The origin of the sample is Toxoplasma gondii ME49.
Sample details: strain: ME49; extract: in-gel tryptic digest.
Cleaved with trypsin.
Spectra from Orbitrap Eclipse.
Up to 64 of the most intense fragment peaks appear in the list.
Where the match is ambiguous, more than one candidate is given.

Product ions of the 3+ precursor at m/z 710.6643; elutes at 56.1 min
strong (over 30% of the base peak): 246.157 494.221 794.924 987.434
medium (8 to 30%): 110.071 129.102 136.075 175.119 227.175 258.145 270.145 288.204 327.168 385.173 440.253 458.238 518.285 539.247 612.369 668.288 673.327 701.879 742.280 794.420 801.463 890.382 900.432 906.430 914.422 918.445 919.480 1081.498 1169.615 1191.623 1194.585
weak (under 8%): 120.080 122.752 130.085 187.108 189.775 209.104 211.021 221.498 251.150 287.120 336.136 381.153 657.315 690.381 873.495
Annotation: y9 (987.43), y9++ (494.22), y2 (246.16), y4 (458.24), y8 (890.38), y6 (673.33), b4-H2O (327.17), y1 (175.12), b5-H2O (440.25), b3 (258.15), int. PASE (385.17)
Suggested sequence: SGLSLPASEATEPGC(cam)SQPDAR
ID confidence: fairly confident
Modified residues: carbamidomethylation on C15; Elemental formula: C86H140N26O35S; Theoretical neutral mass: 2128.9695 Da; Error: +0.7 ppm; Bond coverage: 7 of 20; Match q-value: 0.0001; Protein match: Uncharacterized protein (TGME49_287180, S8F8A7); Position in protein: 143-163; Organism: Toxoplasma gondii; Precursor neutral mass: 2128.971 Da